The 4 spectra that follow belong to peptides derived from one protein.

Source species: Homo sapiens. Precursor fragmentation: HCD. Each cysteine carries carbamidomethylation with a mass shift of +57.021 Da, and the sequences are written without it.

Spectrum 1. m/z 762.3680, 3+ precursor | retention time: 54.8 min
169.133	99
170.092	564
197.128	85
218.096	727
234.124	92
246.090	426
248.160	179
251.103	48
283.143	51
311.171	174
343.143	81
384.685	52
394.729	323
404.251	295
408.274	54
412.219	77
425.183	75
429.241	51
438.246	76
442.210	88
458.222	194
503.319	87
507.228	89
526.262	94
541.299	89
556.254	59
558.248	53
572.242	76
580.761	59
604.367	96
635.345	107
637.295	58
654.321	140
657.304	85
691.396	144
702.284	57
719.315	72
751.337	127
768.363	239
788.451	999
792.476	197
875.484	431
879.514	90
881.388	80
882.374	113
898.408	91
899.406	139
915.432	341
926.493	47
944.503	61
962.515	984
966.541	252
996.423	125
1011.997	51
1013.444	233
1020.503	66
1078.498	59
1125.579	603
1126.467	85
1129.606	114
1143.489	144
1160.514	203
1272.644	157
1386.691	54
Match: NMPVNTNQNFYSSPSTVGVTK
Reliability: 99%
Interpreted peaks:
169.13  internal PV-28
197.13  internal PV
218.10  a2
246.09  b2
248.16  y2
251.10  internal YS
311.17  internal PVN
343.14  b3
394.73  y8^2
404.25  y4
412.22  internal PVNT
425.18  b4-17
429.24  y9-18^2
438.25  y9^2
442.21  b4
503.32  y5
526.26  internal PVNTN
541.30  internal PSTVGV
556.25  b5
604.37  y6
654.32  internal PVNTNQ
657.30  b6
691.40  y7
788.45  y8
875.48  y9
881.39  b8-18
882.37  b8-17
899.41  b8
944.50  y10-18
962.52  y10
996.42  b9-17
1012.00  y19-17^2
1013.44  b9
1020.50  y19^2
1125.58  y11
1143.49  b10-17
1160.51  b10
1272.64  y12
1386.69  y13

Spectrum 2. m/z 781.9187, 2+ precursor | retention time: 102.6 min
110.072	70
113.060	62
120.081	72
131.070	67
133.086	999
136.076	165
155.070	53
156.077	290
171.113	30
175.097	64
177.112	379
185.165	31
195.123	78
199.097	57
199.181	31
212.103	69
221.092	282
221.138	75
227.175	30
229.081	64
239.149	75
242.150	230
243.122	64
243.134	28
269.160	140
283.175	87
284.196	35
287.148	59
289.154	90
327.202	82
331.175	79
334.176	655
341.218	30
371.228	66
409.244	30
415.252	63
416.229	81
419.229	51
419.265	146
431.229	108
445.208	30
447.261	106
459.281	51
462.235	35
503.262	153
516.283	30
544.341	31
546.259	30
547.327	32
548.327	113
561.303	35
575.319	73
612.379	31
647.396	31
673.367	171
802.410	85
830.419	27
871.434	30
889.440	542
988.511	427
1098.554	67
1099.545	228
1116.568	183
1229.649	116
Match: YGLLQVSEGLSFLH
Reliability: 99%
Interpreted peaks:
110.07  Imm-H
120.08  Imm-F
136.08  Imm-Y
156.08  y1
171.11  internal GL
199.18  internal LL-28
221.09  b2
227.18  internal LL
242.15  internal LQ
269.16  y2
284.20  internal GLL
334.18  b3
341.22  internal LQV
416.23  y3
419.27  a4
447.26  b4
503.26  y4
547.33  a5
575.32  b5
673.37  y6
802.41  y7
871.43  y8-18
889.44  y8
988.51  y9
1098.55  y10-18
1099.55  y10-17
1116.57  y10
1229.65  y11

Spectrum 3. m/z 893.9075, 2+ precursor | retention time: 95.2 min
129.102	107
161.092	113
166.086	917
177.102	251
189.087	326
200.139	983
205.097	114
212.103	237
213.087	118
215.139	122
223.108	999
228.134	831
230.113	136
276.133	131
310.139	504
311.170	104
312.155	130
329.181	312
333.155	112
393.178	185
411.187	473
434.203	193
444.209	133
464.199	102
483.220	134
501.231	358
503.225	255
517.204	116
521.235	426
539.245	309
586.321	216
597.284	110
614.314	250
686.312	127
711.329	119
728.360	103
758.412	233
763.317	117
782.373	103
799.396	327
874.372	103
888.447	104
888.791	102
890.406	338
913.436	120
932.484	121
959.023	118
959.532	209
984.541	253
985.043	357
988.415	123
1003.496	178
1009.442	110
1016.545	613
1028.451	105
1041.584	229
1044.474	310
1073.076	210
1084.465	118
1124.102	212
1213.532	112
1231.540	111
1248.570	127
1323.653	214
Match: NLTN(+0.98)GLNANMGFQTSGF
Reliability: 99%
Interpreted peaks:
161.09  internal TS-28
166.09  y1
189.09  internal TS
200.14  a2
205.10  y2-18
212.10  internal QT-18
215.14  internal LT
223.11  y2
228.13  b2
230.11  internal QT
276.13  internal FQ
310.14  y3
311.17  b3-18
312.16  b3-17
329.18  b3
333.16  internal GFQ
393.18  y4-18
411.19  y4
434.20  internal GFQT
444.21  b4
464.20  internal MGFQ
483.22  b5-18
501.23  b5
521.24  y5-18
539.25  y5
586.32  a6
597.28  b6-17
614.31  b6
686.31  y6
711.33  b7-17
728.36  b7
782.37  b8-17
799.40  b8
874.37  y8
913.44  b9
988.42  y9
1044.47  b10
1084.47  b11-17
1231.54  b12-17
1248.57  b12

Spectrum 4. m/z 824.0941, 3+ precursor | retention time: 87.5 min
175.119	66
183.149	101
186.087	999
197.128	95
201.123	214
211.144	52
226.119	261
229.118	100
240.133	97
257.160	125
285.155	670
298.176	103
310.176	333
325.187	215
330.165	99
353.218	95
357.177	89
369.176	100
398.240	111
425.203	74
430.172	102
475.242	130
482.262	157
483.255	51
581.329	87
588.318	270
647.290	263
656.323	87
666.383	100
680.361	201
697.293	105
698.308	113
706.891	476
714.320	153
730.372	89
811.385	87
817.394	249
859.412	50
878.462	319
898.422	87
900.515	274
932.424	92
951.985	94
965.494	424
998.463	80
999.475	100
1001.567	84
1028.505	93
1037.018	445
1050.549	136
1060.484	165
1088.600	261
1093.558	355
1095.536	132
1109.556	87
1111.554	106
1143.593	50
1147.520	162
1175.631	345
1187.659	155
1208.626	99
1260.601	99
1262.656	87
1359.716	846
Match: ANVLGNWENLPSPISPDIKDYK
Reliability: 99%
Interpreted peaks:
183.15  internal LP-28
186.09  b2
201.12  internal IS
211.14  internal LP
229.12  internal DI
257.16  a3
285.16  b3
298.18  internal LPS
310.18  y2
325.19  internal NLP
357.18  internal ENL
398.24  b4
425.20  y3
430.17  internal NWE
482.26  internal PSPIS
483.26  y8^2
588.32  y10^2
666.38  y5
680.36  y12^2
878.46  y7
965.49  y8
998.46  b9
999.48  b9+i
1028.51  y18-17^2
1037.02  y18^2
1093.56  y19^2
1111.55  b10
1175.63  y10
1262.66  y11
1359.72  y12

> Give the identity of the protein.
SCY1-like protein 2 (SCYL2, Q6P3W7).

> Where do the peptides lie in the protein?
ANVLGNWENLPSPISPDIKDYK (127-148), YGLLQVSEGLSFLH (156-169), NLTNGLNANMGFQTSGF (768-784), NMPVNTNQNFYSSPSTVGVTK (785-805).

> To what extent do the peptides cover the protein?
74 of 929 amino acid residues (8%).